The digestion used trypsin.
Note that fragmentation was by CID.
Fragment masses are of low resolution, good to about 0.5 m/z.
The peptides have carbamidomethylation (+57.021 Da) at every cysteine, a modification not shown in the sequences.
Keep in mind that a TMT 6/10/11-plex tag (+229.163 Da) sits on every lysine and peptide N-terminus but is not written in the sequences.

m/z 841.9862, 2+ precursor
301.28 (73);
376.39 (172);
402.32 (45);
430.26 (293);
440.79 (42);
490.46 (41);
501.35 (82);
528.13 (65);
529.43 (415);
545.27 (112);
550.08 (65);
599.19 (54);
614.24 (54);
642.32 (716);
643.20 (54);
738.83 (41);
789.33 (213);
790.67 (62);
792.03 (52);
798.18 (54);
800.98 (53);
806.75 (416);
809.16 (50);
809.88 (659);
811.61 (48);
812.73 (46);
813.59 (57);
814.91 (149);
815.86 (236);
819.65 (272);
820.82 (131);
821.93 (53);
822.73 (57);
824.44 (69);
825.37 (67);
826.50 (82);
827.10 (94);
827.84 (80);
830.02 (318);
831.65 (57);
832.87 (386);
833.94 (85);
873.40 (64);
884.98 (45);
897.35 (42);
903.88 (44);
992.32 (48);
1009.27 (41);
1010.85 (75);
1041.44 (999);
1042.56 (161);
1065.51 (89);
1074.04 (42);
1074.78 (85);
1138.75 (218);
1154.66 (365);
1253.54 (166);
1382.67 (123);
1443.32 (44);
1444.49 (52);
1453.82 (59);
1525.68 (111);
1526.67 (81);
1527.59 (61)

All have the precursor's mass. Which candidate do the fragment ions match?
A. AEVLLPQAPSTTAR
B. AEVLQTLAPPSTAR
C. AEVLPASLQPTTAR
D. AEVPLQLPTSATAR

Answer: C
Matched b and y fragment ions: 9 for A, 9 for B, 13 for C and 6 for D.

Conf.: 99%
Ion assignments:
  301.28 b(1)
  402.32 a(2)
  430.26 b(2)
  501.35 a(3)
  528.13 y(5)-NH3
  529.43 b(3)
  545.27 y(5)
  614.24 a(4)
  642.32 b(4)
  643.20 b(4) 13C
  832.87 prec-H2O++
  873.40 y(8)
  897.35 b(7)
  1041.44 y(10)
  1042.56 y(10) 13C
  1138.75 b(9)
  1154.66 y(11)
  1253.54 y(12)
  1382.67 y(13)